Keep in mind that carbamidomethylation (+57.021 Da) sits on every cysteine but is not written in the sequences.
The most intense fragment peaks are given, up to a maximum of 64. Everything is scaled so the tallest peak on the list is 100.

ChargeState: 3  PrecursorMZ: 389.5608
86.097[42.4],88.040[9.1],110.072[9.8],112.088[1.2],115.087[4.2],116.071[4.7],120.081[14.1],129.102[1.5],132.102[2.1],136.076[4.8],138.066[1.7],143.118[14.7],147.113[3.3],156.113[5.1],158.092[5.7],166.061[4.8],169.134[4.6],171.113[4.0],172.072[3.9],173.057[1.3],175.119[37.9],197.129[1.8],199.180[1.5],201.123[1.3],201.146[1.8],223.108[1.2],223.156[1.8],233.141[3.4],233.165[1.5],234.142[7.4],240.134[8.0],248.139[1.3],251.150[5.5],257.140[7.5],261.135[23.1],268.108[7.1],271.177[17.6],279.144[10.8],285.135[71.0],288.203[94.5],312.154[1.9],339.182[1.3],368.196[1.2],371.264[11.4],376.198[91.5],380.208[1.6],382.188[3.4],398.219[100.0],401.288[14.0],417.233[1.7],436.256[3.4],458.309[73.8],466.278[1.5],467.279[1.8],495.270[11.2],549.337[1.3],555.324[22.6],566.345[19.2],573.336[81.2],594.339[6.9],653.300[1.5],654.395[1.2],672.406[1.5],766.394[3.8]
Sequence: FHIPVDGILR, 0.99
Mass error: -0.2 ppm
Intensity explained: 76%
Bond coverage: 8 of 9
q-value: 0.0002
Protein match: Phosphatidylserine decarboxylase proenzyme 2 (PSD2, A0A8S9A5E1)
Location: 881-890
Species: Sordaria macrospora
Marked peaks: 86.097 = imm(L/I) | 88.040 = imm(D) | 110.072 = imm(H) | 112.088 = imm(R-NH3) | 120.081 = imm(F) | 143.118 = internal GI-CO | 158.092 = y1-NH3 | 169.134 = internal PV-CO | 171.113 = internal GI | 173.057 = internal DG | 175.119 = y1 | 197.129 = internal PV | 201.146 = y3^2 | 223.156 = internal HI-CO | 248.139 = b4^2 | 251.150 = internal HI | 257.140 = a2 | 271.177 = y2-NH3 | 285.135 = b2 | 288.203 = y2 | 312.154 = internal PVD | 380.208 = b3-H2O | 398.219 = b3 | 401.288 = y3 | 458.309 = y4 | 467.279 = a4 | 495.270 = b4 | 555.324 = y5-H2O | 566.345 = a5 | 573.336 = y5 | 594.339 = b5 | 654.395 = y6-H2O | 672.406 = y6 | 766.394 = b7

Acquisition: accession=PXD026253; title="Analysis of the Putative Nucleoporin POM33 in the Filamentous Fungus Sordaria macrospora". Source species: Sordaria macrospora. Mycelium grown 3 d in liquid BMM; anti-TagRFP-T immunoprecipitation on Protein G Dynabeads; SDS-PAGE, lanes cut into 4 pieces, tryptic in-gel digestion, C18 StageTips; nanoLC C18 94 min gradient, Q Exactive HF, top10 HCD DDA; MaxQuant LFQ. Recorded for this sample: material: mycelium; medium: biomalt maize medium (BMM), liquid; time: 3 days growth; extract: anti-TagRFP-T pulldown, in-gel tryptic digest. enzyme=trypsin. Spectra were acquired on Q Exactive HF. Processing: isotope clusters collapsed and converted to charge 1; other peaks left as measured.